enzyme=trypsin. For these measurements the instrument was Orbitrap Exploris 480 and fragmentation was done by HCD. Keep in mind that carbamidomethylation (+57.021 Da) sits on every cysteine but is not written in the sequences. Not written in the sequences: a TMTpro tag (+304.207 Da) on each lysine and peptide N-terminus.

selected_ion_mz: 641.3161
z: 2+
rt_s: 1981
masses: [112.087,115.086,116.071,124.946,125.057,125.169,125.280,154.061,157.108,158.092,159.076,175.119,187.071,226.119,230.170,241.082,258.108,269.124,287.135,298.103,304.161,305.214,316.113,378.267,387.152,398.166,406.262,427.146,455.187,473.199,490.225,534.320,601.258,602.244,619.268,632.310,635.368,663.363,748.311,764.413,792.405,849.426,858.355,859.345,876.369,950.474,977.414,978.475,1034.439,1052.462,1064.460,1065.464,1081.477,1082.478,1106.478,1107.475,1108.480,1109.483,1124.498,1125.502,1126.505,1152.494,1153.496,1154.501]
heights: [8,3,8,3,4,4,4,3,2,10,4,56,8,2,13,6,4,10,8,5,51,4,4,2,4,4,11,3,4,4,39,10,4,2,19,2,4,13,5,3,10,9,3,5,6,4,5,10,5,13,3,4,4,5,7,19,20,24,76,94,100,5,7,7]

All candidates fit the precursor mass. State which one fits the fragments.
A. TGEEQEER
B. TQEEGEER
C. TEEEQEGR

B, which is TQEEGEER. Count the b and y ions that match: 6 for A, 12 for B and 3 for C.

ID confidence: 99%
Ion assignments: imm R-NH3 (112.09), y1-H2O (157.11), y1-NH3 (158.09), y1 (175.12), y2-NH3 (287.14), int(EEG-H2O) (298.10), y2 (304.16), tag ion (305.21), int(EEG) (316.11), a1 (378.27), int(QEE) (387.15), b1 (406.26), y4-NH3 (473.20), y4 (490.23), b2 (534.32), y5-H2O (601.26), y5-NH3 (602.24), y5 (619.27), precursor-H2O(2+) (632.31), a3 (635.37), b3 (663.36), y6 (748.31), a4 (764.41), b4 (792.41), b5 (849.43), y7-H2O (858.36), y7-NH3 (859.35), y7 (876.37), a6 (950.47), b6 (978.48)